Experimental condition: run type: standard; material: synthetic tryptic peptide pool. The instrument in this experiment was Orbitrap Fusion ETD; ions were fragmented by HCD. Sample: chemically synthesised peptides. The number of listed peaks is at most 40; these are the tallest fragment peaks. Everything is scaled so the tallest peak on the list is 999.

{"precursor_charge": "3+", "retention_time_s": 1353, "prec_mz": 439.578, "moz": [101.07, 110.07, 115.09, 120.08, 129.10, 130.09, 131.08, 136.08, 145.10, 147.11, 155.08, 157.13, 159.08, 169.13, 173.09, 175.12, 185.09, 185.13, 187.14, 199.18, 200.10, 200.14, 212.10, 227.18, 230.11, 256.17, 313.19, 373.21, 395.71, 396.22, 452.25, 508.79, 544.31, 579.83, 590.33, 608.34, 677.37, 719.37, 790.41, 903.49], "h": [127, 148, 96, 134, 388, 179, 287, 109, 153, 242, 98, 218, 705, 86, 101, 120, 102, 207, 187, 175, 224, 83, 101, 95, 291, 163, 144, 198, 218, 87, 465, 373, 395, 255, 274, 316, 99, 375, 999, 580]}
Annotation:
790.41	y7
159.08	b2
903.49	y8
452.25	y8++
544.31	y10++
129.10	y1-H2O
719.37	y6
508.79	y9++
608.34	y12++
230.11	b3
131.08	a2
590.33	y5
579.83	y11++
147.11	y1
200.10	int GAA
157.13	int AL-CO
395.71	y7++
185.13	int AL
130.09	y1-NH3
199.18	int LL-CO
256.17	int AAL
313.19	int GAAL
212.10	b3-H2O
227.18	int LL
Shortlist: {"TGAALLAESRAEK": "high"}
Theoretical neutral mass: 1315.7096 Da
Precursor neutral mass: 1315.712 Da
Peptide ends: one end was not made by the enzyme